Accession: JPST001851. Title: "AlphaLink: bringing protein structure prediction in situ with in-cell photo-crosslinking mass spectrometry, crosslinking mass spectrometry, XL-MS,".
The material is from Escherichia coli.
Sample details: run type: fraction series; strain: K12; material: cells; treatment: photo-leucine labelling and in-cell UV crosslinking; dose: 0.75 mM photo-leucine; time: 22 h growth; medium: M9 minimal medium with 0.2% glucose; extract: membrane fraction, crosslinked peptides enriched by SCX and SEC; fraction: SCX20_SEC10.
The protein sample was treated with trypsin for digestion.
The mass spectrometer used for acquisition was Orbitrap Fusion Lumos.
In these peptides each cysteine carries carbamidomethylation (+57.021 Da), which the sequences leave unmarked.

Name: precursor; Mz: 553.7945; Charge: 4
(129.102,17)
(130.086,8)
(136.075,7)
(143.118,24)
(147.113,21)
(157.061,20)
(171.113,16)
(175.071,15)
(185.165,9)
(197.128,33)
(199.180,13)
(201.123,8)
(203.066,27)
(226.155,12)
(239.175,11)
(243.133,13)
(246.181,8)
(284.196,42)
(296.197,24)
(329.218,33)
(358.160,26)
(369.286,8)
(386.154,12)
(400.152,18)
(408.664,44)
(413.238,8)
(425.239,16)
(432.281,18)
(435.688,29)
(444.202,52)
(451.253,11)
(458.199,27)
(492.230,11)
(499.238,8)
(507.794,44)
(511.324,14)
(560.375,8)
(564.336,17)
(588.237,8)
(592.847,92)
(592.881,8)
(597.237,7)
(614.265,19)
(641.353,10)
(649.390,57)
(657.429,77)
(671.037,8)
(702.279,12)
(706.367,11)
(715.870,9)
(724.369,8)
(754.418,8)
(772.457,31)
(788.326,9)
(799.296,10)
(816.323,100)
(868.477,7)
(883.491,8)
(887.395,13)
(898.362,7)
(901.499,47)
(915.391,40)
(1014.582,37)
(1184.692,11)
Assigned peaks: 129.102 y1-H2O+; 130.086 y1-NH3+; 143.118 IG-CO internal; 147.113 y1+; 171.113 IG internal; 175.071 a2+; 203.066 b2+; 226.155 PK internal; 243.133 LE internal; 246.181 y2+; 284.196 IGL internal; 329.218 y6++; 358.160 LED internal; 400.152 b7-NH3++; 408.664 b7++; 413.238 GLLE internal; 432.281 y4+; 451.253 y8++; 458.199 b8++; 499.238 NRNN internal; 507.794 y9++; 511.324 PKSVV internal; 560.375 y5+; 564.336 y10++; 588.237 b5+; 592.847 y11++; 649.390 y12++; 657.429 y6+; 702.279 b6+; 772.457 y7+; 788.326 a7+; 799.296 b7-NH3+; 816.323 b7+; 883.491 y8-H2O+; 887.395 a8+; 898.362 b8-NH3+; 901.499 y8+; 915.391 b8+; 1014.582 y9+; 1184.692 y11+
Shortlist: {"SDDNRNNVIGLLEDPKSVVK": "high"}
Modified residues: none
Share of listed intensity explained: 75%
Species: Escherichia coli
Neutral mass: 2211.149 Da
Order not fixed by the main ion series: S1-D2, D3-R5, S17-V18